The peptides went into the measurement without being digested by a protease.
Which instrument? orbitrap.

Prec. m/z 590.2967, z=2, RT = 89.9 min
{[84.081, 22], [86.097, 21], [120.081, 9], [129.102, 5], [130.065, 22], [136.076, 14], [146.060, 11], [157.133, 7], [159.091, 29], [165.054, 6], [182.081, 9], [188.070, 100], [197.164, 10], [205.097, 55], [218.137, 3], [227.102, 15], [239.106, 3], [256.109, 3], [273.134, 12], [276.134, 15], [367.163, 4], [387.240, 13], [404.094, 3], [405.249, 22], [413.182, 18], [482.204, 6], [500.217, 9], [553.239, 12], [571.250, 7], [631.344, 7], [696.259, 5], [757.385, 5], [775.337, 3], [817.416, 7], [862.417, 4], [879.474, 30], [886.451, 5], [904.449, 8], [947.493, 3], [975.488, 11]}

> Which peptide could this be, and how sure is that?
1. KYLPEWSAW (0.99)

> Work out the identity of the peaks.
y1 = 205.10, y2 = 276.13, y6 = 775.34, b3 = 405.25, b5 = 631.34, b6 = 817.42, b7 = 904.45, b8 = 975.49, b3-H2O = 387.24, b7-H2O = 886.45, a8 = 947.49, internal PEW = 413.18, internal PEWSA = 571.25, Imm-K-NH3 = 84.08, Imm-L/I = 86.10, Imm-Y = 136.08, Imm-W = 159.09

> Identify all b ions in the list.
b3, b5, b6, b7 and b8.

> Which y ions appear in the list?
y1, y2 and y6.

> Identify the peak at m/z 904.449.
m/z 904.449 is assigned as b7, that is, the first 7 residues (KYLPEWS), charge 1+.

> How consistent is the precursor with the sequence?
The mass error is +2.4 ppm, as the calculated m/z is 590.2953.